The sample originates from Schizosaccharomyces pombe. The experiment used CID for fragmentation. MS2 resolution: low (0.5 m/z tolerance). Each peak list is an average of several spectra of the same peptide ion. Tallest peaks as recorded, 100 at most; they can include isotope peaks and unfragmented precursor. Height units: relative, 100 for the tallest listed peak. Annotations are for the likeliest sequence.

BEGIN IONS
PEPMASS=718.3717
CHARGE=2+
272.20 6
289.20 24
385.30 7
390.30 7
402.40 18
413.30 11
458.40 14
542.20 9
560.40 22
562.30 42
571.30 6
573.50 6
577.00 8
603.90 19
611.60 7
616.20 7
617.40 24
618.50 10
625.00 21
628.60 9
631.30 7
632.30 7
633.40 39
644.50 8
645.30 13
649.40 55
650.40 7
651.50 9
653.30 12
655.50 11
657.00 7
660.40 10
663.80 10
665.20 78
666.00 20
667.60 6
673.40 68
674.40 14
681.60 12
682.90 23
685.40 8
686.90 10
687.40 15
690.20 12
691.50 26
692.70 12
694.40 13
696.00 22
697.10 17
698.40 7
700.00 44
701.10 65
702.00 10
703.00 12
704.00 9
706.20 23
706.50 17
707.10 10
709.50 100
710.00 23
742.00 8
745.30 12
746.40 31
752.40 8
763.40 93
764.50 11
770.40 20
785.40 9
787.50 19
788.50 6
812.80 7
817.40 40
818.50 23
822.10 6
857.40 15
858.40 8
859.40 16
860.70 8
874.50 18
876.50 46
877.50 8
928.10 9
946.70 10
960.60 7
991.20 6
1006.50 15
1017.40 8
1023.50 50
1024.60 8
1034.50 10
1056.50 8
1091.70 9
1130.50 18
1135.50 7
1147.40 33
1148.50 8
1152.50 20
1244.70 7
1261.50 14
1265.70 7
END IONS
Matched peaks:
- y2-NH3+, 272.20
- y2+, 289.20
- y3+, 402.40
- b4+, 413.30
- b5+, 560.40
- y4+, 562.30
- y9++, 577.00
- y5-H2O+, 631.30
- y5-NH3+, 632.30
- y10++, 633.40
- y5+, 649.40
- y5+ 13C, 650.40
- b6-H2O+, 655.50
- b6+, 673.40
- b6+ 13C, 674.40
- y11++, 682.90
- parent-H2O++, 709.50
- y6-NH3+, 746.40
- y6+, 763.40
- y6+ 13C, 764.50
- b7-NH3+, 770.40
- b7+, 787.50
- b7+ 13C, 788.50
- y7-NH3+, 859.40
- b8+, 874.50
- y7+, 876.50
- y7+ 13C, 877.50
- y8-NH3+ or a9+, 1006.50
- y8+, 1023.50
- y8+ 13C, 1024.60
- b9+, 1034.50
- y9-NH3+, 1135.50
- y9+, 1152.50
- b11-NH3+, 1244.70
- y10+, 1265.70
Peptide: AVLEFLNSC[Carbamidomethyl]INR 99%
Mods: carbamidomethylation on C9 | Chemical formula: C62H102N18O19S | Explained intensity: 47% | Bond coverage: 10 of 11 | Taxon: Schizosaccharomyces pombe | Order taken from the database: N11-R12